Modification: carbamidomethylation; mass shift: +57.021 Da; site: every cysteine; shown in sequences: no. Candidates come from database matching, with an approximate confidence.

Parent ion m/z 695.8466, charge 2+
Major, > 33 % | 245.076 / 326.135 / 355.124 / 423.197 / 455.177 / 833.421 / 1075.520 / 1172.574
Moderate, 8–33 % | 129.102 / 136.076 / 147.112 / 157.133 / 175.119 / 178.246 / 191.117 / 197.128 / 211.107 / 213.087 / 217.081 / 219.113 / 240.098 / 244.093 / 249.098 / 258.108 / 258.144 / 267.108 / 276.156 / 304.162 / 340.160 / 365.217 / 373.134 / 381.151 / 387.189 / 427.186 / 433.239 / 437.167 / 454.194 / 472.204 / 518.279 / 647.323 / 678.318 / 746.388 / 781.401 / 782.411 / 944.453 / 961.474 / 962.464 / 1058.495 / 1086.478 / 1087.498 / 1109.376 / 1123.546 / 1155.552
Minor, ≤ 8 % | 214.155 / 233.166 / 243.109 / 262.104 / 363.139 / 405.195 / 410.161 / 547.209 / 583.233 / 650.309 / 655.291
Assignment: FAPNQSVELEEK
Probability: 99%
Next best: none found
Formula: C61H95N15O22
Monoisotopic mass: 1389.6776 Da
Precursor error: +0.7 ppm
Intensity explained: 39%
Cleavages seen: 10 of 11
Measured neutral mass: 1389.679 Da
Peak assignments: 129.102 y1-H2O; 147.112 y1; 191.117 a2; 219.113 b2; 258.144 y2-H2O; 276.156 y2; 340.160 internal-PNQ; 387.189 y3-H2O; 405.195 y3; 518.279 y4; 647.323 y5; 746.388 y6; 833.421 y7; 944.453 y8-NH3; 961.474 y8; 1058.495 y9-NH3; 1075.520 y9; 1155.552 y10-NH3; 1172.574 y10

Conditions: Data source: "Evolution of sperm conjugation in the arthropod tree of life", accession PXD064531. Experimental condition: organism: Cuerna striata; material: spermatostyles (pooled from several males); extract: SDS-PAGE gel slice, in-gel tryptic digest; fraction: gel slice 2. The enzyme used for digestion was trypsin. Acquired on Orbitrap Fusion Lumos.